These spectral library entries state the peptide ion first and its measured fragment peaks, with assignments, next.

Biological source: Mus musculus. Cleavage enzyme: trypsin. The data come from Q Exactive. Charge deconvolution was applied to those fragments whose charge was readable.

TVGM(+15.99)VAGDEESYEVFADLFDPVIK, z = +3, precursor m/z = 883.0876
* [191.118,6] = int. FA-CO
* [197.129,20] = int. PV
* [199.071,2]
* [201.124,10] = b2
* [205.065,5] = int. GM(+15.99)
* [219.114,6] = int. FA
* [219.149,5] = int. VF-CO
* [223.108,8] = int. SY-CO
* [229.119,5] = int. EV
* [242.186,3] = y2-H2O
* [247.144,5] = int. VF
* [251.103,4] = int. SY
* [258.145,4] = b3
* [260.197,23] = y2
* [293.114,11] = int. YE
* [300.155,2] = int. ADL
* [304.134,6] = int. VGM(+15.99)
* [310.213,11] = int. PVI
* [312.156,9] = int. DPV
* [334.140,16] = int. FAD
* [360.157,3] = int. FDP
* [376.188,5] = int. EVF
* [380.145,3] = int. ESY
* [387.170,2] = b4-H2O
* [405.181,6] = b4
* [419.230,2]
* [425.240,3] = int. DPVI
* [431.231,3]
* [433.209,2] = int. VFAD
* [447.224,2] = int. EVFA
* [456.319,100] = y4
* [459.224,5] = int. FDPV
* [476.260,3]
* [486.243,3] = b5-H2O
* [491.218,3] = int. DLFD
* [504.250,7] = b5
* [511.292,3] = b6-CH4SO
* [544.244,2]
* [547.217,2]
* [557.276,7] = b6-H2O
* [562.252,2]
* [571.346,9] = y5
* [572.314,3]
* [575.286,6] = b6
* [588.268,2]
* [687.337,3]
* [715.323,3]
* [718.415,20] = y6
* [747.339,5] = b8
* [831.499,14] = y7
* [858.365,4] = b9-H2O
* [876.380,5] = b9
* [946.525,25] = y8
* [987.413,2] = b10-H2O
* [1005.421,7] = b10
* [1017.564,20] = y9
* [1056.420,5]
* [1074.438,24] = b11-H2O
* [1092.452,9] = b11
* [1164.633,22] = y10
* [1237.504,3] = b12-H2O
* [1263.689,4]
* [1366.549,3] = b13-H2O
* [1384.560,7] = b13
Estimated probability: 99%